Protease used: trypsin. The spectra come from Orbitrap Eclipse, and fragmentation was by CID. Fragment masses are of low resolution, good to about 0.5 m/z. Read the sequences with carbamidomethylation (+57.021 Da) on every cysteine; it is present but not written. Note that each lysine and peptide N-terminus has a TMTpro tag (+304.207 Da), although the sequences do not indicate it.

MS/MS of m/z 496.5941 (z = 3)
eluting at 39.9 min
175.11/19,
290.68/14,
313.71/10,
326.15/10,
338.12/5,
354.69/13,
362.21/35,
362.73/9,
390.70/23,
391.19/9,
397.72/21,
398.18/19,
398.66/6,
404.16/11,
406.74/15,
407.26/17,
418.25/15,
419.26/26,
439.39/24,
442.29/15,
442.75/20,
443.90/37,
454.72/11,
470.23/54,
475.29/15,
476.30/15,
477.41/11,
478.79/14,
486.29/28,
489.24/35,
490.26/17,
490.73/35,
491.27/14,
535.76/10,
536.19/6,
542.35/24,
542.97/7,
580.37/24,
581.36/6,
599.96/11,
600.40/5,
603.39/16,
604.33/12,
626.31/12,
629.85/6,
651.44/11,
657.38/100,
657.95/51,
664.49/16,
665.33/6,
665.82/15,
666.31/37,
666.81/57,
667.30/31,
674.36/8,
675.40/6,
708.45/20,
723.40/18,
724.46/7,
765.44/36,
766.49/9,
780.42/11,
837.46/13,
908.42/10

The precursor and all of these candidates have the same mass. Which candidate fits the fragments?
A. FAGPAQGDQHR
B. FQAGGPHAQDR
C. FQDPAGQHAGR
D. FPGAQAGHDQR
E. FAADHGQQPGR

Result: B, FQAGGPHAQDR. b and y ions matched: 5 for A, 20 for B, 5 for C, 5 for D and 3 for E.

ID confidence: 0.99
Annotated peaks: 175.11 is y1, 313.71 is y5++, 362.21 is y6++, 390.70 is y7++, 418.25 is y3, 419.26 is y8++, 454.72 is y9++, 489.24 is y4, 490.73 is p-H2O+++, 535.76 is b8++, 580.37 is b2, 581.36 is b2 iso1, 599.96 is b9++, 626.31 is y5, 651.44 is b3, 657.38 is b10++, 708.45 is b4, 723.40 is y6, 724.46 is y6 iso1, 765.44 is b5, 766.49 is b5 iso1, 780.42 is y7, 837.46 is y8, 908.42 is y9